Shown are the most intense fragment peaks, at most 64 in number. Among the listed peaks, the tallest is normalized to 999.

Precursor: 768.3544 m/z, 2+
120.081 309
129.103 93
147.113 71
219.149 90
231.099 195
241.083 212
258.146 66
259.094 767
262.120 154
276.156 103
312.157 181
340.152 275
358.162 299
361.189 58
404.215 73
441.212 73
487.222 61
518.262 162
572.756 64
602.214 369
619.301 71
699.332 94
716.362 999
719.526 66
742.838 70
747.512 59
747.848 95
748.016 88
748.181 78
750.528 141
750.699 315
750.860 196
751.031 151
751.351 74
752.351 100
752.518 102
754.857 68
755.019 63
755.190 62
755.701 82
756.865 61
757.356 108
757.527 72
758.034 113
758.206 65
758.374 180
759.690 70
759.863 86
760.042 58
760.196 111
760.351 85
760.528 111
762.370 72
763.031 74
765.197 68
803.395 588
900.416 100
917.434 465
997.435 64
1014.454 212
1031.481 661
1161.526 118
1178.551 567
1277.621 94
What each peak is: 120.08 F immonium; 129.10 y1-18; 147.11 y1; 231.10 a2; 241.08 b2-18; 258.15 y2-18; 259.09 b2; 262.12 FN internal; 276.16 y2; 340.15 b3-18; 358.16 b3; 361.19 VFN internal; 404.22 y3; 441.21 PTNQ internal; 487.22 b4-18; 518.26 y4; 619.30 y5; 699.33 y6-17; 716.36 y6; 803.40 y7; 900.42 y8-17; 917.43 y8; 1014.45 y9-17; 1031.48 y9; 1161.53 y10-17; 1178.55 y10; 1277.62 y11
Candidates, best first:
  EEVFNNSPTNQEK (99%)
Modified residues: none | Chemical formula: C64H98N18O26 | Monoisotopic mass: 1534.6900 Da | Error: +2.8 ppm | Explained intensity: 64% | Backbone bonds with an ion: 11 of 12 | Source protein: Probable methyltransferase-like protein 25 (METTL25, Q8N6Q8)

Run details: Organism(s): Homo sapiens. Method used for fragmentation: HCD.